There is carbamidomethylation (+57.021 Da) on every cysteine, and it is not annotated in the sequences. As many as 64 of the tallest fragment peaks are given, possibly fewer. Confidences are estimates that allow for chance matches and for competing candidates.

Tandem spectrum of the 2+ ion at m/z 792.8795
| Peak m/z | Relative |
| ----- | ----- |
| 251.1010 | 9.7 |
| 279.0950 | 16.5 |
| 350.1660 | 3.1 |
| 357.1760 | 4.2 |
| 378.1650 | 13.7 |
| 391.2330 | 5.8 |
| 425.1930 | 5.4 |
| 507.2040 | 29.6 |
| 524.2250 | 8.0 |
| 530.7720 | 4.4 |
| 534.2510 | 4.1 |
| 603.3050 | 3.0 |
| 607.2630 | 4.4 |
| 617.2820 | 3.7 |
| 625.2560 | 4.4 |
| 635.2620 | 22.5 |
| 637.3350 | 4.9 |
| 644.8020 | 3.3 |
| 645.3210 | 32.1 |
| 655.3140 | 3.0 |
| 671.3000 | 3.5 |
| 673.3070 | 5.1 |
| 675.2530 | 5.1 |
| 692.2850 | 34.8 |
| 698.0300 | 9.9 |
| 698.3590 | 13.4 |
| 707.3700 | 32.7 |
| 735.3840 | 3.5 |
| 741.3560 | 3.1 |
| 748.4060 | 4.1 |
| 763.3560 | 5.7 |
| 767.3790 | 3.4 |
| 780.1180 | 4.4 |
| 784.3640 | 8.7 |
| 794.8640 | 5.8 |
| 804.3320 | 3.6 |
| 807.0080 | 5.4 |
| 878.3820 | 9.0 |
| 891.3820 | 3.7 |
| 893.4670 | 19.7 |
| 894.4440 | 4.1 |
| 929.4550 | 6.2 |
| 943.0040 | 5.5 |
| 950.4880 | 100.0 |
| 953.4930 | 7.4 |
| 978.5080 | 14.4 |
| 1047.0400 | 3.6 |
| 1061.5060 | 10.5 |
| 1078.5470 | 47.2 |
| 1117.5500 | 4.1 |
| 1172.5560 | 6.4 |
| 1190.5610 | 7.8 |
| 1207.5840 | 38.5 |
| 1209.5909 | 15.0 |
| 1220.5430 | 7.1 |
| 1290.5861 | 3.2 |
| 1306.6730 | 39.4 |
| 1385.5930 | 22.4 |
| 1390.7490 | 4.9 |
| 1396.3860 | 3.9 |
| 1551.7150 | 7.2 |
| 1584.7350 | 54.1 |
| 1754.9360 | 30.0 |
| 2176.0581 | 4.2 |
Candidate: DYVEQGVSSQTIMK (prob. 99%)
Calculated monoisotopic mass: 1583.7501 Da; Matched intensity: 62%; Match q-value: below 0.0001; Protein's organism: Periconia digitata; Precursor neutral mass: 1583.744 Da
Ion assignments:
- 251.1010: a2
- 279.0950: b2
- 350.1660: a3
- 357.1760: int. VEQ
- 378.1650: b3
- 391.2330: y3
- 507.2040: b4
- 530.7720: y10-H2O++
- 603.3050: y5-NH3
- 607.2630: a5
- 635.2620: b5
- 645.3210: y12-NH3++
- 675.2530: b6-NH3
- 692.2850: b6
- 707.3700: y6
- 784.3640: p-NH3++
- 878.3820: b8
- 893.4670: y8
- 950.4880: y9
- 1078.5470: y10
- 1190.5610: y11-NH3
- 1207.5840: y11
- 1290.5861: b12-NH3
- 1584.7350: p

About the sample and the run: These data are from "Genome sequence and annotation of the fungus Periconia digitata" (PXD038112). Sample organism: Periconia digitata. Recorded for this sample: strain: Y3 (CNCM I-4278); material: mycelium. Peptides were generated by digestion with trypsin. Recorded on timsTOF Pro.